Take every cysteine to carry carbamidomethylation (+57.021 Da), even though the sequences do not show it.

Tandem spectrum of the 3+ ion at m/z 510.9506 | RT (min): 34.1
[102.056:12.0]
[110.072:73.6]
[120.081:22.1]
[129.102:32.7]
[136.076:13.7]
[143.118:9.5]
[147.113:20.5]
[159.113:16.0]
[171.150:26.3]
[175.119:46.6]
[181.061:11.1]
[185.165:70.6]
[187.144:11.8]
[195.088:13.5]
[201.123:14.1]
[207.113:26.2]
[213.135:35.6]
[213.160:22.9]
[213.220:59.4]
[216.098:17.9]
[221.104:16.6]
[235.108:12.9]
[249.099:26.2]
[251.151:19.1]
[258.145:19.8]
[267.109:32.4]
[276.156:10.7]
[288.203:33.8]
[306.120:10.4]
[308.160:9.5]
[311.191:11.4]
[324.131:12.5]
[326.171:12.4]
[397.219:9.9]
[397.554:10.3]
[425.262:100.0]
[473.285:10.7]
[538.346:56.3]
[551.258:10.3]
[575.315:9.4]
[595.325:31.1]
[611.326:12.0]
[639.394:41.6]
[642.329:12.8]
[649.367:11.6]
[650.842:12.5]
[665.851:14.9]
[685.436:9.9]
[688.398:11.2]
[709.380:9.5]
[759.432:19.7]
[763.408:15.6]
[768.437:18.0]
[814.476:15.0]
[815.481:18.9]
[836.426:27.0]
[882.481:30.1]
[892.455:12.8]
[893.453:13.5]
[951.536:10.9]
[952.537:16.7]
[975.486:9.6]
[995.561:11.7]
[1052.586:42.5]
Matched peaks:
| m/z | ion |
|---|---|
| 175.12 | y1 +R |
| 288.20 | y2 +I |
| 425.26 | y3 +H |
| 213.14 | y3++ |
| 538.35 | y4 +I |
| 639.39 | y5 +T |
| 768.44 | y6 +E |
| 882.48 | y7 +N |
| 995.56 | y8 +L |
| 1052.59 | y9 +G |
| 595.33 | y10++ +H |
| 397.22 | y10+++ |
| 709.38 | y12++ +VE |
| 213.16 | b2 +LV |
| 649.37 | b6 |
| 763.41 | b7 +N |
| 892.46 | b8 +E |
| 650.84 | y11-H2O++ |
| 975.49 | b9-H2O |
| 185.17 | a2 |
| 195.09 | int. HG |
| 249.10 | int. EH-H2O |
| 251.15 | int. IH |
| 267.11 | int. EH |
| 306.12 | int. EHG-H2O |
| 324.13 | int. EHG |
| 102.06 | imm E |
| 110.07 | imm H |
| 397.55 | y10+++ 13C |
| 893.45 | b8 13C |
Shortlist:
1. LVEHGLNETIHIR | 0.99
Modifications: none | Chemical formula: C67H111N21O20 | Theoretical neutral mass: 1529.8314 Da | Error: -0.9 ppm | Intensity explained: 60% | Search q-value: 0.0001 | Source protein: Nucleoporin p54 (NUP54, Q7Z3B4) | Organism: Homo sapiens | Measured neutral mass: 1529.830 Da | Order taken from the database: none
Probably mixed in: VVSQYHELVVQAR, 3+, precursor 509.95. Ions: y4 473.29, y6 685.44, y7 814.48, y8 951.54

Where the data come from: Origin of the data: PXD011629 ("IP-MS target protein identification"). Experimental condition: material: SDS-PAGE gel band of immunoprecipitate; treatment: immunoprecipitation with monoclonal antibody; extract: antibody pull-down, in-gel digest. Digested with trypsin. Tandem mass spectra were obtained by HCD.